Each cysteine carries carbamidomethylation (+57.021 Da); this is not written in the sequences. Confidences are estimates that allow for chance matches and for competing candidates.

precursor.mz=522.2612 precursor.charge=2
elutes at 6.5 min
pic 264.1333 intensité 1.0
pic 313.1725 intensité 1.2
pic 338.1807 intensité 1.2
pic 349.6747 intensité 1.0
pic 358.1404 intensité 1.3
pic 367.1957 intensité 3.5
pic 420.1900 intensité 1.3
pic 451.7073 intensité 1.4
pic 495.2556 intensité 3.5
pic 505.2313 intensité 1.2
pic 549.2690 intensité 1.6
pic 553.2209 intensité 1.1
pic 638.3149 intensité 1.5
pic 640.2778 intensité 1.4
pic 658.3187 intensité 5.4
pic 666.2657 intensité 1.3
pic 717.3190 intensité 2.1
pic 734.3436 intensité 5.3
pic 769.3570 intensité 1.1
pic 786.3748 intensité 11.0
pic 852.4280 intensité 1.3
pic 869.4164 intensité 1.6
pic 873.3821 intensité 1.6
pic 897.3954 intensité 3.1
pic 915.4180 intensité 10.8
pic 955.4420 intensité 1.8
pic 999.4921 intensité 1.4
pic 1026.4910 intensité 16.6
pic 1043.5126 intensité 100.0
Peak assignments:
y3 +GYK	367.1957
y4 +Q	495.2556
y5 +Y	658.3187
y6 +Q	786.3748
y7 +E	915.4180
b4	549.2690
b6 +QG	734.3436
b7 +Y	897.3954
y6-NH3	769.3570
b6-NH3	717.3190
a7	869.4164
precursor	1043.5126
Candidate peptides: {"KEQYQGYK": 0.99}
Molecular formula: C47H70N12O15
Theoretical neutral mass: 1042.5084 Da
Precursor error: -0.5 ppm
Bonds covered: 7 of 7
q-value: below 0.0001
Neutral mass: 1042.508 Da
Stretches of unproven order: none

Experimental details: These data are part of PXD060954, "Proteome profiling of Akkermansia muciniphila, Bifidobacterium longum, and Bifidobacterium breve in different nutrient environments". The analysed material came from Akkermansia muciniphila ATCC BAA-835. Sample conditions: strain: ATCC BAA-835; treatment: monoculture; medium: BHI base medium; material: cell pellet; time: 24 h. For digestion, trypsin was used. Spectra from timsTOF Pro.